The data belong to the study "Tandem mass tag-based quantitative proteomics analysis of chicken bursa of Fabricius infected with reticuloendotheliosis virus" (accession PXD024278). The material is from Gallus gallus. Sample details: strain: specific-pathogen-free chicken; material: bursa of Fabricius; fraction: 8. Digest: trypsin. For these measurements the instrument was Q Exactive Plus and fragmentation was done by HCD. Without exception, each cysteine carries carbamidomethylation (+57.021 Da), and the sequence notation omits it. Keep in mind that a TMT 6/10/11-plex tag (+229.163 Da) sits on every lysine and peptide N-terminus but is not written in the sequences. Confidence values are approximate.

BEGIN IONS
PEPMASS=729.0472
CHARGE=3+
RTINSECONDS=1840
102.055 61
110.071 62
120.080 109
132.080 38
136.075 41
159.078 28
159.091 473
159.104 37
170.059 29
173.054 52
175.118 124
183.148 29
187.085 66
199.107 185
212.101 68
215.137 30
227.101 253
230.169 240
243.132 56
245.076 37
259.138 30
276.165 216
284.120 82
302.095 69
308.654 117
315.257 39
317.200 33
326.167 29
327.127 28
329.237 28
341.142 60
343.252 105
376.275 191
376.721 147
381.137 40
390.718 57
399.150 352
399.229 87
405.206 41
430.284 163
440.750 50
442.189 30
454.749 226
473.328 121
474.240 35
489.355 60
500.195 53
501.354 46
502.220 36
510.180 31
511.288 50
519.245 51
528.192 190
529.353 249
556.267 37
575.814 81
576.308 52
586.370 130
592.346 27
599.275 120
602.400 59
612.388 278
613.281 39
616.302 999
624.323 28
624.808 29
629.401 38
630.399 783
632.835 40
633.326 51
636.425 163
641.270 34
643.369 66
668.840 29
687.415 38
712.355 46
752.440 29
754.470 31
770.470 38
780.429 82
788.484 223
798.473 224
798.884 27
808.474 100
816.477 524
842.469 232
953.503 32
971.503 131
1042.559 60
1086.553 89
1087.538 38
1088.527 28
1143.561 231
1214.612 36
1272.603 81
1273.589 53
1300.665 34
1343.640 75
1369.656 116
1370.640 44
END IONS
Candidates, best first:
  LSVTWPEGDELLPNETR (99%)
Modifications: only the fixed ones
Theoretical neutral mass: 2184.1266 Da
Share of listed intensity explained: 69%
Cleavages seen: 14 of 16
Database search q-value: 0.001
Measured neutral mass: 2184.120 Da
Residues whose order the peaks leave open: G8-D9
Matched peaks:
| m/z | ion |
|---|---|
| 102.055 | immonium E |
| 159.091 | immonium W |
| 173.054 | GD internal |
| 175.118 | y1+ |
| 199.107 | PE-CO internal |
| 212.101 | PN internal |
| 215.137 | EL-CO internal |
| 227.101 | PE internal |
| 230.169 | cleaved tag |
| 243.132 | EL internal |
| 245.076 | DE internal |
| 259.138 | y2-NH3+ |
| 276.165 | y2+ |
| 302.095 | EGD internal |
| 308.654 | y5++ |
| 315.257 | a1+ |
| 341.142 | PNE internal |
| 343.252 | b1+ |
| 399.150 | PEGD internal |
| 405.206 | y3+ |
| 430.284 | b2+ |
| 442.189 | PNET internal |
| 501.354 | a3+ |
| 502.220 | y4-NH3+ |
| 519.245 | y4+ |
| 528.192 | PEGDE internal |
| 529.353 | b3+ |
| 599.275 | y5-NH3+ |
| 612.388 | b4-H2O+ |
| 616.302 | y5+ |
| 630.399 | b4+ |
| 641.270 | PEGDEL internal |
| 712.355 | y6-NH3+ |
| 788.484 | a5+ |
| 798.473 | b5-H2O+ |
| 816.477 | b5+ |
| 842.469 | y7+ |
| 953.503 | y8-H2O+ |
| 971.503 | y8+ |
| 1042.559 | b7+ |
| 1143.561 | y10+ |
| 1214.612 | b9+ |
| 1272.603 | y11+ |
| 1369.656 | y12+ |